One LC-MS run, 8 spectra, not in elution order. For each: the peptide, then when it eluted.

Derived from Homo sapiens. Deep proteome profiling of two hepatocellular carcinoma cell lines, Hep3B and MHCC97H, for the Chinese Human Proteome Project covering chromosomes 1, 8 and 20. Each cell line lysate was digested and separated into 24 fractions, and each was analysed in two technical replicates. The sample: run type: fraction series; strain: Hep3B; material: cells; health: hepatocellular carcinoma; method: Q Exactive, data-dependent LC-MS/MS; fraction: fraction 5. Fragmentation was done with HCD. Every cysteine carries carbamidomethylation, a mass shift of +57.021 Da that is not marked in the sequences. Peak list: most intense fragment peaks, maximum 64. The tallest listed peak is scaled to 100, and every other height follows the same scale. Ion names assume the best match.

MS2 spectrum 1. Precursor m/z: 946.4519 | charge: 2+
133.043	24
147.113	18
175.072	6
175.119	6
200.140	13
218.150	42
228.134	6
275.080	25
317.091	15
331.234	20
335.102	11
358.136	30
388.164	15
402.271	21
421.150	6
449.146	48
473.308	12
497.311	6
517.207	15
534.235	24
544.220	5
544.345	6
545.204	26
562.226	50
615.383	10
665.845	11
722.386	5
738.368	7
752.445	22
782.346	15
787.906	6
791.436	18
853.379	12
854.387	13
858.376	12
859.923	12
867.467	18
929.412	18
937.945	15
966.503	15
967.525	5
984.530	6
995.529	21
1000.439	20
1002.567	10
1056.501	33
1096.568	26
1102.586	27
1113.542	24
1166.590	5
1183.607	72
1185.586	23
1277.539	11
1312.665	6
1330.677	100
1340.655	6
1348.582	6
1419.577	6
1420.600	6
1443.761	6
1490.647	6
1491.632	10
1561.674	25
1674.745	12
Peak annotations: 147.11 y1 +K, 218.15 y2 +A, 331.23 y3 +I, 402.27 y4 +A, 473.31 y5 +A, 544.35 y6 +A, 615.38 y7 +A, 752.45 y8 +H, 867.47 y9 +D, 995.53 y10 +Q, 1096.57 y11 +T, 1183.61 y12 +S, 1330.68 y13 +F, 665.85 y13²⁺, 1443.76 y14 +I, 722.39 y14²⁺, 175.07 b2 +SS, 335.10 b3 +C, 449.15 b4 +N, 562.23 b5 +I, 1277.54 b11, 1490.65 b14 +AAA, 1561.67 b15 +A, 1674.75 b16 +I, 200.14 y2-H2O, 1166.59 y12-NH3, 1312.67 y13-H2O, 317.09 b3-H2O, 544.22 b5-H2O, 545.20 b5-NH3, 421.15 a4, 534.24 a5, 937.95 p-NH3²⁺, 228.13 int(NI), 275.08 int(CN), 388.16 int(CNI), 133.04 Imm-C(cam)
Candidate: SSCNIFSTQDHAAAAIAK (confidence 0.99)
RT (min): 24.0

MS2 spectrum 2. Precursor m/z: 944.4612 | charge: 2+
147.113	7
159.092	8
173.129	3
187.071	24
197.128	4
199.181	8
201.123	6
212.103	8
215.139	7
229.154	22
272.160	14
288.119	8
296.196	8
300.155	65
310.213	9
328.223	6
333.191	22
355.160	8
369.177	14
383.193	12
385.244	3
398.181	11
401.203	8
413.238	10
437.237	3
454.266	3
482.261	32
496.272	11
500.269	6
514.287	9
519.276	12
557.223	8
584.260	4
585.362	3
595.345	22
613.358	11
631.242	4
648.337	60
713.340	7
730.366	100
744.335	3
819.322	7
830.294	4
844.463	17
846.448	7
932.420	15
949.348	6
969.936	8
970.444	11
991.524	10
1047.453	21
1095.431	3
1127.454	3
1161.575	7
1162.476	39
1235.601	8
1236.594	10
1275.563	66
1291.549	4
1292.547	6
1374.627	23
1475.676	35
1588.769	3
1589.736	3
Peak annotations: 147.11 y1 +K, 333.19 y2 +W, 519.28 y3 +W, 730.37 y5 +PN, 932.42 y7 +SD, 1047.45 y8 +D, 1162.48 y9 +D, 1275.56 y10 +L, 1374.63 y11 +V, 1475.68 y12 +T, 1588.77 y13 +I, 187.07 b2 +GE, 300.16 b3 +I, 413.24 b4 +I, 514.29 b5 +T, 613.36 b6 +V, 713.34 y5-NH3, 496.27 b5-H2O, 595.35 b6-H2O, 272.16 a3, 385.24 a4, 585.36 a6, 173.13 int(TV-CO), 197.13 int(IT-H2O), 201.12 int(TV), 212.10 int(PN), 215.14 int(IT), 310.21 int(IIT-H2O), 328.22 int(IIT), 398.18 int(PNW), 584.26 int(PNWW), 159.09 Imm-W
Candidate: GEIITVLDDSDPNWWK (confidence 0.99)
RT (min): 47.9

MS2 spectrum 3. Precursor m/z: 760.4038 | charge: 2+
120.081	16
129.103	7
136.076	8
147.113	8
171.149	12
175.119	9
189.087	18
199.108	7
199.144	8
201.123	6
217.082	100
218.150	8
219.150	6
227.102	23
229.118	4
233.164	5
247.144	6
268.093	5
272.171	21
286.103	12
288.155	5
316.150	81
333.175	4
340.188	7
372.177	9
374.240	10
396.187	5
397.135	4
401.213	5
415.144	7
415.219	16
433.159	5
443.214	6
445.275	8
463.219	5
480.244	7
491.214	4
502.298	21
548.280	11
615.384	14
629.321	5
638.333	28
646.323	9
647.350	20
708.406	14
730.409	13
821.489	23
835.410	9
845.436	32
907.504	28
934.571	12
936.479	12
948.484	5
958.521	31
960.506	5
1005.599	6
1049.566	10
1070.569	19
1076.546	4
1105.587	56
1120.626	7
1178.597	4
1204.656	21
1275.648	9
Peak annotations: 147.11 y1 +K, 374.24 y3 +NL, 445.28 y4 +A, 502.30 y5 +G, 615.38 y6 +I, 730.41 y7 +D, 845.44 y8 +D, 958.52 y9 +L, 1105.59 y10 +F, 1204.66 y11 +V, 217.08 b2 +SE, 316.15 b3 +V, 415.22 b4 +V, 129.10 y1-H2O, 189.09 a2, 288.16 a3, 171.15 int(VV-CO), 199.14 int(VV), 201.12 int(EV-CO), 219.15 int(VF-CO), 229.12 int(EV), 247.14 int(VF), 491.21 int(FLDD), 120.08 Imm-F
Candidate: SEVVFLDDIGANLK (confidence 0.99)
RT (min): 44.2

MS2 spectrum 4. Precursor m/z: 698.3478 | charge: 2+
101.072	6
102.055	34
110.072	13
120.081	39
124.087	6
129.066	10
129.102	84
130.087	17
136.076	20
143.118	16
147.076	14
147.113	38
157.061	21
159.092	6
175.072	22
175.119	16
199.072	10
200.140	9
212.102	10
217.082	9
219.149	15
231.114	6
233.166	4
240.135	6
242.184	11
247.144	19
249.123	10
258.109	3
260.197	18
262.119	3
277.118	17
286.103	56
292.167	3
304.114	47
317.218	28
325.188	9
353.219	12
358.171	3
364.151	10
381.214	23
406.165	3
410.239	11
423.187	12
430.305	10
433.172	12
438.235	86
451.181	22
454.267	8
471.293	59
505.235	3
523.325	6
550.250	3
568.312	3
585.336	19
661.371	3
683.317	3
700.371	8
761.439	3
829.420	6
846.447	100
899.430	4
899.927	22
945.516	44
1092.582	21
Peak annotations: 147.11 y1 +K, 260.20 y2 +I, 471.29 y4 +PN, 585.34 y5 +N, 846.45 y7 +FN, 945.52 y8 +V, 1092.58 y9 +F, 175.07 b2 +SS, 304.11 b3 +E, 451.18 b4 +F, 550.25 b5 +V, 129.10 y1-H2O, 130.09 y1-NH3, 242.18 y2-H2O, 454.27 y4-NH3, 568.31 y5-NH3, 829.42 y7-NH3, 157.06 b2-H2O, 286.10 b3-H2O, 433.17 b4-H2O, 147.08 a2, 423.19 a4, 199.07 int(SE-H2O), 212.10 int(NP), 217.08 int(SE), 219.15 int(FV-CO), 247.14 int(FV), 249.12 int(EF-CO), 262.12 int(FN), 277.12 int(EF), 325.19 int(PNI), 364.15 int(SEF), 102.06 Imm-E, 120.08 Imm-F
Candidate: SSEFVFNNPNIK (confidence 0.99)
RT (min): 29.1

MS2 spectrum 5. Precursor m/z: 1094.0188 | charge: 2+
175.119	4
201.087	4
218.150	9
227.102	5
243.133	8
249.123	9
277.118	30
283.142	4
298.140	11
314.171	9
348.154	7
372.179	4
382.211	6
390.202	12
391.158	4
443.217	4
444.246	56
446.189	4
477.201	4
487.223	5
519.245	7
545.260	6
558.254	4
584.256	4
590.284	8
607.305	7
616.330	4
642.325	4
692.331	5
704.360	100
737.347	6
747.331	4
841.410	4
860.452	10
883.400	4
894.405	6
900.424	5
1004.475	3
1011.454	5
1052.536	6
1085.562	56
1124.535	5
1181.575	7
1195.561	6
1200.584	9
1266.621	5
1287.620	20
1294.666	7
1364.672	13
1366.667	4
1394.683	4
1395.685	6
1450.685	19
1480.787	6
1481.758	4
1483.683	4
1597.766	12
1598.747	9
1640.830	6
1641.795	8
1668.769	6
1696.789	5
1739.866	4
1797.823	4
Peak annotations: 218.15 y2 +AK, 444.25 y4 +PE, 607.31 y5 +Y, 704.36 y6 +P, 860.45 y8 +GV, 1085.56 y10 +PQ, 1200.58 y11 +D, 1287.62 y12 +S, 1450.69 y13 +Y, 1597.77 y14 +F, 1797.82 y16 +EA, 277.12 b2 +FE, 390.20 b3 +L, 519.25 b4 +E, 590.28 b5 +A, 737.35 b6 +F, 1483.68 b13, 249.12 a2, 201.09 int(EA), 227.10 int(PE), 243.13 int(EL), 283.14 int(PQG), 298.14 int(PEA), 314.17 int(LEA), 348.15 int(EAF), 372.18 int(ELE), 382.21 int(PQGV), 443.22 int(ELEA), 558.25 int(PYPEA), 642.33 int(PQGVPY)
Candidate: FELEAFYSDPQGVPYPEAK (confidence 0.99)
Probably co-isolated: FNEVSSQQAAIQAYEDMVR (2+, m/z 1093.51): 175.12 y1, 883.40 y7, 1011.45 y8, 1124.54 y9, 1266.62 y11, 1696.79 y15
RT (min): 42.0

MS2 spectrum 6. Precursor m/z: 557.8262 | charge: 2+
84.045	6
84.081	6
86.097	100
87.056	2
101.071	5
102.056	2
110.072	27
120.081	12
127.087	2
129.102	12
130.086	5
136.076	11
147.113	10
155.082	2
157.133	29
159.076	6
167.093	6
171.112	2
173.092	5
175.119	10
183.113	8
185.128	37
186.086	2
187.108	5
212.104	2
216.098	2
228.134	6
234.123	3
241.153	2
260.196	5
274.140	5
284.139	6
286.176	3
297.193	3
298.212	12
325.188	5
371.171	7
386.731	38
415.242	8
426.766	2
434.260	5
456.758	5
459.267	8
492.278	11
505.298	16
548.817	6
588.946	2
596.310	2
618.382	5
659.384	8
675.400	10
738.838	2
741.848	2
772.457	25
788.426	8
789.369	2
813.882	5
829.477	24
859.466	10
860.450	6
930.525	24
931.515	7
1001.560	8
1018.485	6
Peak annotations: 147.11 y1 +K, 434.26 y4 +STV, 505.30 y5 +A, 618.38 y6 +I, 675.40 y7 +G, 772.46 y8 +P, 386.73 y8²⁺, 829.48 y9 +G, 415.24 y9²⁺, 930.53 y10 +T, 1001.56 y11 +A, 185.13 b2 +LA, 286.18 b3 +T, 129.10 y1-H2O, 130.09 y1-NH3, 456.76 y10-H2O²⁺, 492.28 y11-H2O²⁺, 325.19 b4-H2O, 157.13 a2, 548.82 p-H2O²⁺, 127.09 int(GP-CO), 155.08 int(GP), 159.08 int(TG), 171.11 int(GI), 173.09 int(AT), 212.10 int(GPG), 84.08 Imm-K-NH3, 86.10 Imm-L/I
Candidate: LATGPGIASTVK (confidence 0.99)
RT (min): 19.6

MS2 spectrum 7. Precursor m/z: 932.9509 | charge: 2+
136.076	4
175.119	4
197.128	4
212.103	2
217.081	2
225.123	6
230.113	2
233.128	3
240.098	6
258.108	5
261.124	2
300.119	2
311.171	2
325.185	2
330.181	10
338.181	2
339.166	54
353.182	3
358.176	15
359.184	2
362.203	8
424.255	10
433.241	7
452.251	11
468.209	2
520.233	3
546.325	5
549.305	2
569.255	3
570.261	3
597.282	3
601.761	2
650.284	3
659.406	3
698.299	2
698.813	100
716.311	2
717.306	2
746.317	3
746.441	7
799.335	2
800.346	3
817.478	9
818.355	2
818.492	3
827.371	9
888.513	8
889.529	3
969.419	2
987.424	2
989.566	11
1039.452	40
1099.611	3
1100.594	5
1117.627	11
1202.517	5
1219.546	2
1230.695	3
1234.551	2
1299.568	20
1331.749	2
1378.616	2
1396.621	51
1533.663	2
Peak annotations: 175.12 y1 +R, 338.18 y2 +Y, 597.28 y4 +CV, 827.37 y6 +TE, 1039.45 y8 +PD, 520.23 y8²⁺, 1202.52 y9 +Y, 601.76 y9²⁺, 1299.57 y10 +P, 650.28 y10²⁺, 1396.62 y11 +P, 698.81 y11²⁺, 1378.62 y11-H2O, 225.12 b2-NH3, 339.17 b3-NH3, 452.25 b4-NH3, 549.31 b5-NH3, 217.08 int(DT), 233.13 int(PY-CO), 261.12 int(PY), 325.19 int(NLP), 358.18 int(PPY), 136.08 Imm-Y
Candidate: QLNLPPYPDTECVYR (confidence 0.99)
RT (min): 40.9

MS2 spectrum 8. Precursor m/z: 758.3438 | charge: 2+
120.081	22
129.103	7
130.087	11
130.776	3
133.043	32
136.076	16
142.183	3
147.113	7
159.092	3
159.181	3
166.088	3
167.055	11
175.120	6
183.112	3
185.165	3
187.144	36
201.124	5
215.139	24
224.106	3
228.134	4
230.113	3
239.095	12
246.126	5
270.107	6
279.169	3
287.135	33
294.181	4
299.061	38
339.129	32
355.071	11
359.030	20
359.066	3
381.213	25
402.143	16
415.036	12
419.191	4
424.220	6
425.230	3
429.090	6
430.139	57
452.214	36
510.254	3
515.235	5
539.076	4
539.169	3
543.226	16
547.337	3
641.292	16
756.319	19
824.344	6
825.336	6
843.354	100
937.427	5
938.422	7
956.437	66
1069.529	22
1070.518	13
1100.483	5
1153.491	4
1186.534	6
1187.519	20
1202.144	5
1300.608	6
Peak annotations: 147.11 y1 +K, 294.18 y2 +F, 381.21 y3 +S, 510.25 y4 +E, 641.29 y5 +M, 756.32 y6 +D, 843.35 y7 +S, 956.44 y8 +L, 1069.53 y9 +L, 287.14 b3 +QSA, 129.10 y1-H2O, 130.09 y1-NH3, 825.34 y7-H2O, 938.42 y8-H2O, 270.11 b3-NH3, 430.14 b4-NH3, 543.23 b5-NH3, 183.11 int(LS-H2O), 201.12 int(LS), 120.08 Imm-F, 133.04 Imm-C(cam)
Candidate: QSACLLSDMESFK (confidence 0.99)
RT (min): 46.9